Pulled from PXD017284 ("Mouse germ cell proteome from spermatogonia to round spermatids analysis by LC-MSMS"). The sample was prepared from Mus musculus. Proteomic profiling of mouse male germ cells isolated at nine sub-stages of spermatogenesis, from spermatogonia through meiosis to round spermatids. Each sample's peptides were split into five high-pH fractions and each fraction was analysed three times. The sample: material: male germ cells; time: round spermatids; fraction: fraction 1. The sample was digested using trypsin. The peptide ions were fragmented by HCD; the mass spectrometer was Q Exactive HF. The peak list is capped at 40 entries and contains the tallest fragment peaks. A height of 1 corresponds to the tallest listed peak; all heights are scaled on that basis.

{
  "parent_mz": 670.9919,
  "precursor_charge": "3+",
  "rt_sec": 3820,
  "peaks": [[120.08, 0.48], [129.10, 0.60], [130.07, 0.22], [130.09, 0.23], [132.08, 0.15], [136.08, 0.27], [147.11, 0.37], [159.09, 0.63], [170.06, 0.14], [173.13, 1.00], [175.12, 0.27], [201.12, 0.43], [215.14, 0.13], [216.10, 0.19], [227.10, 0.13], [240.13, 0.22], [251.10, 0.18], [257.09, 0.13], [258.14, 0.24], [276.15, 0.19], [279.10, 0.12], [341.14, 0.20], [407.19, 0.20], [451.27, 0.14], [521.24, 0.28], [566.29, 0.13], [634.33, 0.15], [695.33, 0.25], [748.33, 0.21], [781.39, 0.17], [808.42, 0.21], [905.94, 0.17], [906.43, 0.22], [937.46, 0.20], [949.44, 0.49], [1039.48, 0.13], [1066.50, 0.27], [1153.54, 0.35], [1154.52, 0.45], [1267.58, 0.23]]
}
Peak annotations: 147.11 = y1, 276.15 = y2, 407.19 = y3, 521.24 = y4, 634.33 = y5, 781.39 = y6, 1039.48 = y8, 1154.52 = y9, 1267.58 = y10, 905.94 = y16++, 949.44 = y17++, 201.12 = b2, 258.14 = b3, 129.10 = y1-H2O, 130.09 = y1-NH3, 240.13 = b3-H2O, 173.13 = a2, 216.10 = internal SGA, 120.08 = imm(F), 906.43 = y16++ isotope
Candidate: ISGAEGTKLDEEFLNMEK, very high, 99%
Mass error: -3.8 ppm; Cleavages seen: 12 of 17; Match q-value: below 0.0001; Species: Mus musculus; Measured neutral mass: 2009.954 Da; Order taken from the database: A4-K8